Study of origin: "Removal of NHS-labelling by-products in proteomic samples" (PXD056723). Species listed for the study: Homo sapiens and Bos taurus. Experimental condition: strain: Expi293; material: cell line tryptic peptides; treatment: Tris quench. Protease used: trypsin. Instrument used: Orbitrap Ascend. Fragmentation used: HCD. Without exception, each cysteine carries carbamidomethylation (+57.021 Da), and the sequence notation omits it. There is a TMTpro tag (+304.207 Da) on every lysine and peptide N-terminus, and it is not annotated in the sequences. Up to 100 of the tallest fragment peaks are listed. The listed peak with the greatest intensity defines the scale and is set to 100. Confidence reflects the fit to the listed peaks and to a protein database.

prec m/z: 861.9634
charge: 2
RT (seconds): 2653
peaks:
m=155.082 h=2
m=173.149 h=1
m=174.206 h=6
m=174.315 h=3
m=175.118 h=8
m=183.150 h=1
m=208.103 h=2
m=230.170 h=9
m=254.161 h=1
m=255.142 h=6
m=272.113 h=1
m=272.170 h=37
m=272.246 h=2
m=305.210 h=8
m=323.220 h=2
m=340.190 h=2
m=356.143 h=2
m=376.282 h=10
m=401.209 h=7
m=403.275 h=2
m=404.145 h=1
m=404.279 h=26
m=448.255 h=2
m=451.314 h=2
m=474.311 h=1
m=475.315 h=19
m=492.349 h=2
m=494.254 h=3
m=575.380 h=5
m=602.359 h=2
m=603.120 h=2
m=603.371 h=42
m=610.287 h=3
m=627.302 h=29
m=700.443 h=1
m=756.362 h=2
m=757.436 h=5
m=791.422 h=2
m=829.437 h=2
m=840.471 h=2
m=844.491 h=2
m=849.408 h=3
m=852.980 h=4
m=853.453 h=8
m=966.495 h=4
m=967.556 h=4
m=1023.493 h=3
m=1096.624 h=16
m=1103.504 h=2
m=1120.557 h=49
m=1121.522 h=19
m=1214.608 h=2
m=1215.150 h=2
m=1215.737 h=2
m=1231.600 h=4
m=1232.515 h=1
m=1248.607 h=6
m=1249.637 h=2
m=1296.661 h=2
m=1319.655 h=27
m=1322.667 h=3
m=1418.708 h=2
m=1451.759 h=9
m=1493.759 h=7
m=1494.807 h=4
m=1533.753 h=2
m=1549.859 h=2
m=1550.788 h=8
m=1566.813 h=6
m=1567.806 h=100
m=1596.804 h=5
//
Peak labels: 175.12 -> y1, 272.17 -> y2, 401.21 -> y3, 627.30 -> y5, 756.36 -> y6, 966.50 -> y8, 1023.49 -> y9, 1120.56 -> y10, 1248.61 -> y11, 1319.66 -> y12, 404.28 -> b1, 475.32 -> b2, 603.37 -> b3, 700.44 -> b4, 757.44 -> b5, 1096.62 -> b8, 1451.76 -> b11, 254.16 -> y2-H2O, 255.14 -> y2-NH3, 610.29 -> y5-NH3, 1231.60 -> y11-NH3, 376.28 -> a1, 575.38 -> a3, 853.45 -> parent-NH3 2+, 155.08 -> int(PG), 356.14 -> int(EPE), 494.25 -> int(PGPLE), 305.21 -> tag ion
Candidates, best first:
1. VAQPGPLEPEEPR, near certain
Chemical formula: C70[13C]7H124N18[15N]2O24
Calculated mass: 1721.9273 Da
Matched intensity: 59%
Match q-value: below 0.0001
Protein: DDRGK domain-containing protein 1 (DDRGK1, Q96HY6)
Protein's organism: Homo sapiens
Precursor neutral mass: 1721.912 Da